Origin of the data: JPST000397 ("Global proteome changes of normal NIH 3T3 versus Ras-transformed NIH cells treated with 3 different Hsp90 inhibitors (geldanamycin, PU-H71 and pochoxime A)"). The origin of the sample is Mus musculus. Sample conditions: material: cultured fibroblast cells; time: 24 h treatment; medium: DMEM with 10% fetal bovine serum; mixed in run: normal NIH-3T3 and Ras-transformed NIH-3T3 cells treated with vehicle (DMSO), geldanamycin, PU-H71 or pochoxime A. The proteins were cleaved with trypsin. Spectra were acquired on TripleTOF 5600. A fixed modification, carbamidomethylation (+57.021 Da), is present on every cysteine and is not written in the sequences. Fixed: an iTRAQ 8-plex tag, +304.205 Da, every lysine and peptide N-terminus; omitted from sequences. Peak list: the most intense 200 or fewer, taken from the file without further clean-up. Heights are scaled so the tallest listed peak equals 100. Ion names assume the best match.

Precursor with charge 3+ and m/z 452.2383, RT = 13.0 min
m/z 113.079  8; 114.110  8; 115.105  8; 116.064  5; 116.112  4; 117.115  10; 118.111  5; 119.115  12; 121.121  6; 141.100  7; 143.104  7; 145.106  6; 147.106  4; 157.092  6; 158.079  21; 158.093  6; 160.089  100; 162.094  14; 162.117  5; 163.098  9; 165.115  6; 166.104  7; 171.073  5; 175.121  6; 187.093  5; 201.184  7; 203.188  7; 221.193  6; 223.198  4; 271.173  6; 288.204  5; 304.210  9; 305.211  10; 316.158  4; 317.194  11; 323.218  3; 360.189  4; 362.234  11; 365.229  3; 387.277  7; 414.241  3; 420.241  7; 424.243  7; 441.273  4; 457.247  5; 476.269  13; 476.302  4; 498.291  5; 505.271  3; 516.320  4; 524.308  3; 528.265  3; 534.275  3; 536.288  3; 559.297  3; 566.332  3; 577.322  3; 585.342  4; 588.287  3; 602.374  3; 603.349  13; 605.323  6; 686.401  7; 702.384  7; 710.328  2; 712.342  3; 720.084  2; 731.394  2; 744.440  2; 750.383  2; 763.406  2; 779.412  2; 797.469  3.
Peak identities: {"114.11": "reporter", "115.11": "reporter", "116.11": "reporter", "117.12": "reporter", "118.11": "reporter", "119.12": "reporter", "121.12": "reporter", "158.09": "y(1)-NH3", "175.12": "y(1)", "271.17": "y(2)-NH3", "288.20": "y(2)", "362.23": "b(1)", "387.28": "y(3)", "476.27": "b(2)", "516.32": "y(4)", "577.32": "a(3)", "585.34": "y(5)-H2O", "588.29": "b(3)-NH3", "603.35": "y(5)", "605.32": "b(3)", "750.38": "y(6)"}
Putative peptide: GNEM[Oxidation]SEVLR (90%)
Molecular formula: C48[13C]7H95N16[15N]O20S
Protein's organism: Mus musculus
Neutral mass: 1353.693 Da
Order not fixed by the main ion series: none